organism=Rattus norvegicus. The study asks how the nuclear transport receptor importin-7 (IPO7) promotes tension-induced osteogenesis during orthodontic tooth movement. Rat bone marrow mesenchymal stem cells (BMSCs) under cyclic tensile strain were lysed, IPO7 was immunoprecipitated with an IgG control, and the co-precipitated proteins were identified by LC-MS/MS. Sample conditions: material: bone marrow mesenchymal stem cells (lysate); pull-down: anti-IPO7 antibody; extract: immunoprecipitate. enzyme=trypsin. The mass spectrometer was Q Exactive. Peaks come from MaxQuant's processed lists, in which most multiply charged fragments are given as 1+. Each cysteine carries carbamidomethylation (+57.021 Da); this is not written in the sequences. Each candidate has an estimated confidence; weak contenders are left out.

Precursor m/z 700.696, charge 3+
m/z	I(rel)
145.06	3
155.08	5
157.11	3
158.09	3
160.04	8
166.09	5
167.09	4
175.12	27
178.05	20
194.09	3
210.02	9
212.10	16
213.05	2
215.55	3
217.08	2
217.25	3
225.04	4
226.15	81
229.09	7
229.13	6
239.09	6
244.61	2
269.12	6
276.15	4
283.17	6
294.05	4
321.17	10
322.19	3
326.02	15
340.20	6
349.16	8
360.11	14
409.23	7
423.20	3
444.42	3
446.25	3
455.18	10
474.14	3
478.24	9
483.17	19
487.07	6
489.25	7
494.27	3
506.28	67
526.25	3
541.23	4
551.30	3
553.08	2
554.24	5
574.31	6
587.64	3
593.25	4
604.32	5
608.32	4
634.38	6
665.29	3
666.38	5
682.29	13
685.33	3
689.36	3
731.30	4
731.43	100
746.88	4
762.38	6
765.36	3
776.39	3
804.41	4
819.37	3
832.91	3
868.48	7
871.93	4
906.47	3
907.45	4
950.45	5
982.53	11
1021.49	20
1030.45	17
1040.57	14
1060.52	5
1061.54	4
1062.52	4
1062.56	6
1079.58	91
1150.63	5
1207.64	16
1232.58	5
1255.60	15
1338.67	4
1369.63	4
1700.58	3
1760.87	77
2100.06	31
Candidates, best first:
  GGPKPGGGPGMGAPGGHPKPPHR [99%]
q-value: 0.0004; Peptide ends: one end was not made by the enzyme; Residues whose order the peaks leave open: G1-P3, P5-G6, P9-G10, P21-H22
Assignments: [(175.12, "y1+"), (409.23, "y3+"), (506.28, "y4+"), (634.38, "y5+"), (731.43, "y6+"), (868.48, "y7+"), (982.53, "y9+"), (1079.58, "y10+"), (1150.63, "y11+"), (1207.64, "y12+"), (604.32, "y12++"), (1338.67, "y13+"), (746.88, "y15++"), (1760.87, "y19+"), (212.10, "b3+"), (340.20, "b4+"), (494.27, "b6+"), (551.30, "b7+"), (276.15, "b7++"), (608.32, "b8+"), (762.38, "b10+"), (950.45, "b12+"), (1021.49, "b13+"), (1232.58, "b16+"), (1369.63, "b17+"), (685.33, "b17++"), (157.11, "y1-H2O+"), (158.09, "y1-NH3+"), (489.25, "y4-NH3+"), (1062.56, "y10-NH3+"), (194.09, "b3-H2O+"), (322.19, "b4-H2O+"), (2100.06, "prec+"), (155.08, "int GP"), (226.15, "int PK"), (269.12, "int PGGG"), (283.17, "int GPK"), (349.16, "int PGGH"), (423.20, "int PGGGPG"), (574.31, "int PGGHPK")]